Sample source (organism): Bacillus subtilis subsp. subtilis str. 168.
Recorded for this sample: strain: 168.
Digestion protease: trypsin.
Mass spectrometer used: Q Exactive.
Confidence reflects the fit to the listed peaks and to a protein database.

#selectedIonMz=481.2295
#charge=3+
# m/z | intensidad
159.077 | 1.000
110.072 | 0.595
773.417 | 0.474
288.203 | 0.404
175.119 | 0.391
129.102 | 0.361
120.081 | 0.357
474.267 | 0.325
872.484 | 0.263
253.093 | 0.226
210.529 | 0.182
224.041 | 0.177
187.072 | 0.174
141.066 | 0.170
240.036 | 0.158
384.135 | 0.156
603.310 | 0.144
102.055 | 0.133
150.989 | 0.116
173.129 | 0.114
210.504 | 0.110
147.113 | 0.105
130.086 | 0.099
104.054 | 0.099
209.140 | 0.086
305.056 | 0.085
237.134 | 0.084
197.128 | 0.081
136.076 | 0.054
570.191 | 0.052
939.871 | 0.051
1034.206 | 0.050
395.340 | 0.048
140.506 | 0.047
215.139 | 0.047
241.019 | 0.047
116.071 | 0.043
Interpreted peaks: 175.119 (y1 +R), 288.203 (y2 +I), 474.267 (y4 +GE), 603.310 (y5 +E), 773.417 (y7 +GL), 872.484 (y8 +V), 187.072 (b2 +DA), 159.077 (a2), 209.140 (int. HV-28), 237.134 (int. HV), 253.093 (int. DH), 384.135 (int. MDH), 102.055 (immonium E), 104.054 (immonium M), 110.072 (immonium H)
Proposed peptide: DAMDHVGLEGEIR - 99%
PTMs: none; Formula: C59H96N18O22S; Monoisotopic mass: 1440.6667 Da; Precursor error: -0.0 ppm; Intensity explained: 64%; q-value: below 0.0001; Residues whose order the peaks leave open: D1-A2, M3-H5, G7-L8, G10-E11